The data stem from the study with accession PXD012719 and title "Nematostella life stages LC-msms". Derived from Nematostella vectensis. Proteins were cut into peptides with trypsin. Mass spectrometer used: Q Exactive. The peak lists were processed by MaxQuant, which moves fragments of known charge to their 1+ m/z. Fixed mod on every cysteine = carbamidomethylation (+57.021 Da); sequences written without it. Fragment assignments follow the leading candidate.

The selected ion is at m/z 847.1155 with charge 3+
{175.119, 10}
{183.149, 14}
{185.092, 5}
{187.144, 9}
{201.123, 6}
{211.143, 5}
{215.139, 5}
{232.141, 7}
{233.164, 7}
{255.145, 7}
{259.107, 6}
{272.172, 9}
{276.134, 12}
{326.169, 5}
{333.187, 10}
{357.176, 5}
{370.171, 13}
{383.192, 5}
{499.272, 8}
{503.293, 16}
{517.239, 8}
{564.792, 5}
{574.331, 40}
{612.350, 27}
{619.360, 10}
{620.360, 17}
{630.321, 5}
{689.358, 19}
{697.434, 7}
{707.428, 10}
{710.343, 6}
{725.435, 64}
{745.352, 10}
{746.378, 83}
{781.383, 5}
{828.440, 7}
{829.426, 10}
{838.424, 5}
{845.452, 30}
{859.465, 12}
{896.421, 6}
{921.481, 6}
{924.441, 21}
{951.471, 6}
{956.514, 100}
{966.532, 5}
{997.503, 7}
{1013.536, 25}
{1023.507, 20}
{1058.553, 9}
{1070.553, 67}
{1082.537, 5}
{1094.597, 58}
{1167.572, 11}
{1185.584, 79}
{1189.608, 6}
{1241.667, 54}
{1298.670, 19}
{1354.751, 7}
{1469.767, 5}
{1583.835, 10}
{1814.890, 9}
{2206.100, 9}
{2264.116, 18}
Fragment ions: y1 at 175.119, int(LP-CO) at 183.149, int(PS) at 185.092, a2 at 187.144, int(LP) at 211.143, b2 at 215.139, y2 at 232.141, int(QF) at 276.134, y3 at 333.187, int(LGDA) at 357.176, int(PSGQ) at 370.171, int(PLGD) at 383.192, y5 at 503.293, int(PSGQF) at 517.239, y6 at 574.331, b5 at 612.350, int(PSGQFI) at 630.321, y7 at 689.358, a6 at 697.434, b6-H2O at 707.428, b6 at 725.435, y8 at 746.378, y9 at 859.465, y10 at 956.514, b9 at 966.532, y11 at 1013.536, y12 at 1070.553, b10 at 1094.597, y13-H2O at 1167.572, y13 at 1185.584, b11 at 1241.667, y14 at 1298.670, b12 at 1354.751, b13 at 1469.767, b15 at 1583.835, y19 at 1814.890
Best hit: TIFHLLPSGQFIDGGPLGDAGLTGR (0.99)
Mods: none; Formula: C115H179N31O34; Monoisotopic mass: 2538.3231 Da; Precursor error: +0.6 ppm; Explained intensity: 76%; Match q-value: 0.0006; Protein match: S-adenosylmethionine synthase (NEMVEDRAFT_v1g181936, A7RTZ9); Location: 274-298; Organism: Nematostella vectensis